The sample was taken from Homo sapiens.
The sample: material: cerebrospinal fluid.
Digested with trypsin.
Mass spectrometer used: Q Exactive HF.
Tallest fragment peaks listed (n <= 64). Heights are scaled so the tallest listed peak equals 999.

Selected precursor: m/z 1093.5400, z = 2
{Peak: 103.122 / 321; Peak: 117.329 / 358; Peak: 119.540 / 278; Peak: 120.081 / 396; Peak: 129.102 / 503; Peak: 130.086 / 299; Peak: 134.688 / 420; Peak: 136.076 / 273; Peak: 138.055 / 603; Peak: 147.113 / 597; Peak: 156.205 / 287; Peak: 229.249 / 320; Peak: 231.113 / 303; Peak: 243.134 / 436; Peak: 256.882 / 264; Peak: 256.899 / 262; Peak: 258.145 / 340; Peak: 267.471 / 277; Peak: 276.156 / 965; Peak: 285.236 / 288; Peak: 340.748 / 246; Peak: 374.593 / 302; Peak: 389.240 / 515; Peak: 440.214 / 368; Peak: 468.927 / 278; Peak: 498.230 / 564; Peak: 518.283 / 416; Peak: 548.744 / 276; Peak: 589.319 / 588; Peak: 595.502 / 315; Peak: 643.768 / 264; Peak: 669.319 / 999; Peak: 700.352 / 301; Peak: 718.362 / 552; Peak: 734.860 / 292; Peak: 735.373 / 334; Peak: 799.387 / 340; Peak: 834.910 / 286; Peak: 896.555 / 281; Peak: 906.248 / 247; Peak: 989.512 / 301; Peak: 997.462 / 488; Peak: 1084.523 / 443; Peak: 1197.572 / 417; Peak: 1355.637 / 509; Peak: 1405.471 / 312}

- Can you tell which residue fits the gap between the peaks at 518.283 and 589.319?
  The gap amounts to 71.036; the matching residue is alanine (A) at residue mass 71.037.

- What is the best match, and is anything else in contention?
  RPEDQELESLSAIEAELEK, 99%

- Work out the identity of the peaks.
  129.102 y1-H2O+ | 130.086 y1-NH3+ | 147.113 y1+ | 243.134 internal EL | 258.145 y2-H2O+ | 276.156 y2+ | 389.240 y3+ | 498.230 b4+ | 518.283 y4+ | 589.319 y5+ | 669.319 b12-H2O++ | 700.352 y6-H2O+ | 718.362 y6+ | 734.860 b13++ | 799.387 b14++ | 834.910 b15++ | 989.512 y9+ | 997.462 b8+ | 1197.572 b10+ | 1355.637 b12+

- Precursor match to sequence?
  The m/z should be 1093.5448 in theory, so the error is -4.4 ppm.

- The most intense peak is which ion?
  mz=669.319; ion=b12-H2O++; description=the first 12 residues (RPEDQELESLSA), charge 2+ after loss of water